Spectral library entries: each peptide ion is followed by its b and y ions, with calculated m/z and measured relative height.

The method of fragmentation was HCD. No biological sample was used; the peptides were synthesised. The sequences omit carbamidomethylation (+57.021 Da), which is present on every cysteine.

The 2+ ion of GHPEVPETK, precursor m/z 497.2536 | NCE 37
	mz=195.088 int=999 "b(2)"
	mz=474.256 int=799 "y(4)"
	mz=248.160 int=295 "y(2)"
	mz=799.420 int=295 "y(7)"
	mz=147.113 int=160 "y(1)"
	mz=573.324 int=133 "y(5)"
	mz=520.251 int=74 "b(5)"
	mz=421.183 int=55 "b(4)"
	mz=468.743 int=35 "y(8)(2+)"
	mz=702.367 int=24 "y(6)"

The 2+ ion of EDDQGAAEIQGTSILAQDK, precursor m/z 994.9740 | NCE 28
	mz=932.505 int=999 "y(9)"
	mz=1060.563 int=834 "y(10)"
	mz=461.235 int=783 "y(4)"
	mz=1173.647 int=767 "y(11)"
	mz=574.320 int=674 "y(5)"
	mz=1302.690 int=659 "y(12)"
	mz=1373.727 int=619 "y(13)"
	mz=616.221 int=334 "b(6)"
	mz=816.301 int=333 "b(8)"
	mz=1501.786 int=314 "y(15)"
	mz=390.198 int=310 "y(3)"
	mz=774.436 int=298 "y(7)"
	mz=262.140 int=298 "y(2)"
	mz=687.258 int=273 "b(7)"
	mz=929.385 int=232 "b(9)"
	mz=1444.764 int=186 "y(14)"
	mz=488.162 int=166 "b(4)"
	mz=687.404 int=153 "y(6)"
	mz=875.483 int=153 "y(8)"
	mz=545.184 int=119 "b(5)"
	mz=360.104 int=80 "b(3)"
	mz=147.113 int=77 "y(1)"
	mz=1057.443 int=73 "b(10)"
	mz=245.077 int=44 "b(2)"
	mz=1528.713 int=39 "b(15)"
	mz=815.426 int=32 "y(16)(2+)"
	mz=1215.512 int=28 "b(12)"

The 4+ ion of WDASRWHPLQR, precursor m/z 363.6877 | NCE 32
	mz=416.262 int=999 "y(3)"
	mz=513.314 int=912 "y(4)"
	mz=257.161 int=665 "y(4)(2+)"
	mz=303.178 int=560 "y(2)"
	mz=175.119 int=407 "y(1)"
	mz=540.297 int=158 "y(8)(2+)"
	mz=422.555 int=80 "y(10)(3+)"
	mz=616.284 int=73 "b(5)"
	mz=384.212 int=41 "y(9)(3+)"
	mz=325.690 int=27 "y(5)(2+)"
	mz=575.815 int=26 "y(9)(2+)"
	mz=346.163 int=24 "b(8)(3+)"
	mz=639.312 int=21 "b(10)(2+)"
	mz=650.373 int=17 "y(5)"
	mz=836.453 int=17 "y(6)"
	mz=360.533 int=17 "y(8)(3+)"
	mz=633.329 int=11 "y(10)(2+)"